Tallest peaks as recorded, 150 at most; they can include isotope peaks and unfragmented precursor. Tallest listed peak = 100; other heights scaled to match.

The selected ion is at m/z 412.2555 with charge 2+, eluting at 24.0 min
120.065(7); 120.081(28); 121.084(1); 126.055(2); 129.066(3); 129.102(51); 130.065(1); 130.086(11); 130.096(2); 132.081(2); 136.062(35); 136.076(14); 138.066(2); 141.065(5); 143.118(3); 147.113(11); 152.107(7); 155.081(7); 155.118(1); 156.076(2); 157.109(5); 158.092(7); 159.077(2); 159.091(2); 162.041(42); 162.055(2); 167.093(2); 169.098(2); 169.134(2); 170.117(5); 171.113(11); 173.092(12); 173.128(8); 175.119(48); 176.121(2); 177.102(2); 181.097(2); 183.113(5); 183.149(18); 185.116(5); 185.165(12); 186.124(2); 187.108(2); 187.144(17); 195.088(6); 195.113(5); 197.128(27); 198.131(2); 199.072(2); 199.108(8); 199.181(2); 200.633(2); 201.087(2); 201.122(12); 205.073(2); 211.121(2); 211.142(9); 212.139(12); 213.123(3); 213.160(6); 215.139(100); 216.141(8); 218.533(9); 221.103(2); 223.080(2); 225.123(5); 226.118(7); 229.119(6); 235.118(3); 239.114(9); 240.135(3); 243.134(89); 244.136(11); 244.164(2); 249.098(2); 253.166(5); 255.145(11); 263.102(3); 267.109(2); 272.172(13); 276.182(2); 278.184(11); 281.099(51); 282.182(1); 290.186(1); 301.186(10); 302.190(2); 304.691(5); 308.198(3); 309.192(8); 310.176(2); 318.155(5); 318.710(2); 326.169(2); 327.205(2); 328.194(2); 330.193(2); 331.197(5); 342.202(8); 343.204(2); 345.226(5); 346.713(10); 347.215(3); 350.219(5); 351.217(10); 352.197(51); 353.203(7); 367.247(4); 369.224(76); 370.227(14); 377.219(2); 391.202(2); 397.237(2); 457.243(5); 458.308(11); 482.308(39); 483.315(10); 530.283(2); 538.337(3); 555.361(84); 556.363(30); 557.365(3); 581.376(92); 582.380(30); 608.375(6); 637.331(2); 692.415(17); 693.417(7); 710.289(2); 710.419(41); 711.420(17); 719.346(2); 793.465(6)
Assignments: {"175.119": "y1 +R", "272.172": "y2 +P", "369.224": "y3 +P", "482.308": "y4 +L", "581.376": "y5 +V", "710.419": "y6 +E", "243.134": "b2 +IE", "342.202": "b3 +V", "157.109": "y1-H2O", "158.092": "y1-NH3", "255.145": "y2-NH3", "351.217": "y3-H2O", "352.197": "y3-NH3", "692.415": "y6-H2O", "225.123": "b2-H2O", "215.139": "a2", "183.149": "internal LP-CO", "185.165": "internal VL-CO", "195.113": "internal PP", "201.122": "internal EV-CO", "211.142": "internal LP", "213.160": "internal VL", "229.119": "internal EV", "308.198": "internal LPP", "176.121": "y1 iso1", "216.141": "a2 iso1", "244.136": "b2 iso1", "343.204": "b3 iso1", "353.203": "y3-NH3 iso1", "370.227": "y3 iso1", "483.315": "y4 iso1", "582.380": "y5 iso1", "693.417": "y6-H2O iso1", "711.420": "y6 iso1"}
Best match: IEVLPPR (almost certain)
Mods: none; Elemental formula: C38H66N10O10; Calculated monoisotopic mass: 822.4963 Da; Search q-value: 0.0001; Cleavage: one end was not made by the enzyme

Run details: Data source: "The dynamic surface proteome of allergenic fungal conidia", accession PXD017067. Protease: trypsin. Acquisition instrument: Q Exactive.